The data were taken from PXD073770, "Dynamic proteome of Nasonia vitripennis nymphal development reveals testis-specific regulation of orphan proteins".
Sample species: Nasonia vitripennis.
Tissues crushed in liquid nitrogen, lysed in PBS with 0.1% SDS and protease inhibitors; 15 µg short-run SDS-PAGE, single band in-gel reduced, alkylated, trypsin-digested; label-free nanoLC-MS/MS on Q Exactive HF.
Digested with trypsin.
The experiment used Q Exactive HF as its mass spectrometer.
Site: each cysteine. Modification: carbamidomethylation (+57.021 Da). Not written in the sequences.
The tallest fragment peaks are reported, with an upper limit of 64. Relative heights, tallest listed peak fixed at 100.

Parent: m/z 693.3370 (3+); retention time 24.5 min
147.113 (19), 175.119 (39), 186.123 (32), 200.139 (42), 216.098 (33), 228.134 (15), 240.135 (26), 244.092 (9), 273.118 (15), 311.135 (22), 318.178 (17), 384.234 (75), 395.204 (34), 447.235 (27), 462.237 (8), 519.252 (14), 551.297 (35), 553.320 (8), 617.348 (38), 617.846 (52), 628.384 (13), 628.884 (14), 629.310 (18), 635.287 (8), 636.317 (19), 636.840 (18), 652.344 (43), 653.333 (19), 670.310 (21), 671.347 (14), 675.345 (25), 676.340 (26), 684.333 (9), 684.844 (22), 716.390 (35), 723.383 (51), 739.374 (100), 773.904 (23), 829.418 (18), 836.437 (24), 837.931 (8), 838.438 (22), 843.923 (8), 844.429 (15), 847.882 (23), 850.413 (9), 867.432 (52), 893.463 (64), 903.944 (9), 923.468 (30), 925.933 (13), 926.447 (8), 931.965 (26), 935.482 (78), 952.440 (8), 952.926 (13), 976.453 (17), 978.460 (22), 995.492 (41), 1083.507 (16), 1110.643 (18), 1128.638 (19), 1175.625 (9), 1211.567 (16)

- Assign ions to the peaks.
  175.119 = y1 | 395.204 = y3 | 551.297 = y5 | 652.344 = y6 | 739.374 = y7 | 867.432 = y8 | 995.492 = y9 | 847.882 = y16++ | 925.933 = y17++ | 228.134 = b2 | 384.234 = b3 | 836.437 = b8 | 923.468 = b9 | 462.237 = b9++ | 1083.507 = b10 | 1211.567 = b11 | 670.310 = b12++ | 952.440 = b18++ | 850.413 = y8-NH3 | 978.460 = y9-NH3 | 617.348 = b6-H2O | 200.139 = a2 | 216.098 = int(QS)

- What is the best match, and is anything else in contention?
  1. NIRPGPSNSCQQSTGVGYR: fairly high

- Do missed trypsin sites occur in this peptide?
  Count: 0.

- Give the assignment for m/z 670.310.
  Peak m/z 670.310 -> b12++: the first 12 residues (NIRPGPSNSCQQ), charge 2+.